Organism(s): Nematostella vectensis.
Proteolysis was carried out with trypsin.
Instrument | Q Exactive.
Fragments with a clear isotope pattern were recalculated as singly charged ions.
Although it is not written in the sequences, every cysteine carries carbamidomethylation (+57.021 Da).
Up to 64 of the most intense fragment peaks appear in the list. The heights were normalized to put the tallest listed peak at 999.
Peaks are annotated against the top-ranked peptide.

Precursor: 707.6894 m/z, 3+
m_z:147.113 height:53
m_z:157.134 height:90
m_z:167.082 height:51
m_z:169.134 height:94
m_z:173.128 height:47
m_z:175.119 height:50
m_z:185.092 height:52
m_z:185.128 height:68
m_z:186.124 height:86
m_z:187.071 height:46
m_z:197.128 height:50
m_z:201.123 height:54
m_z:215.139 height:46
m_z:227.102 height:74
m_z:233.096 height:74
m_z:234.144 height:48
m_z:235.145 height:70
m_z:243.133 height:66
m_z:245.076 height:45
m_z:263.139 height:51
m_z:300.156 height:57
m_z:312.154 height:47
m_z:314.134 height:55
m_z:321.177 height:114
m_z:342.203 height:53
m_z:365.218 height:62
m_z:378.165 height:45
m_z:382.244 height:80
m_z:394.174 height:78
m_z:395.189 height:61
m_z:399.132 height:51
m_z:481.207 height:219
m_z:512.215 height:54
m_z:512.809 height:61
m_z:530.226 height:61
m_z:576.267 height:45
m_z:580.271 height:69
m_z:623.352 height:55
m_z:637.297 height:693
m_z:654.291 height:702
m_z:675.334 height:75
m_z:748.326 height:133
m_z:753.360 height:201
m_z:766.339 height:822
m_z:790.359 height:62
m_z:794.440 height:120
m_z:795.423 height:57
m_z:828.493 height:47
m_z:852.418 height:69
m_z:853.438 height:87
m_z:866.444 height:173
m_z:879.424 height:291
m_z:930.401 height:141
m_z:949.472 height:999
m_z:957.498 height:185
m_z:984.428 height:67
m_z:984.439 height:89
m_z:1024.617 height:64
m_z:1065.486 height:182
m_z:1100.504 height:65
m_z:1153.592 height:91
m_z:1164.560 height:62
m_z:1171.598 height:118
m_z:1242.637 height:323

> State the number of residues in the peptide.
Residues: 20.

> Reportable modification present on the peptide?
No, none.

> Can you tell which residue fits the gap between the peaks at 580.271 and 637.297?
A residue mass of 57.021, that of glycine (G), matches the observed gap of 57.026.

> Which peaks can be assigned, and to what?
147.113	y1
234.144	y2
321.177	y3
481.207	y4
580.271	y5
637.297	y6
766.339	y7
879.424	y8
1065.486	y10
1164.560	y11
186.124	b2
382.244	b4
794.440	b8
957.498	b9
1171.598	b11
1242.637	b12
748.326	y7-H2O
365.218	b4-NH3
1153.592	b11-H2O
157.134	internal-AI-CO
169.134	internal-PV-CO
185.128	internal-AI
187.071	internal-DA
197.128	internal-PV
215.139	internal-IE-CO
227.102	internal-PE
235.145	internal-VY-CO
243.133	internal-IE
263.139	internal-VY
300.156	internal-DAI
314.134	internal-PES
378.165	internal-YVD
576.267	internal-PESVY
675.334	internal-PESVYV

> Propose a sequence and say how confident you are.
1. GKPVPESVYVDAIEGVCSSK - high

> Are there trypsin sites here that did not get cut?
None were missed.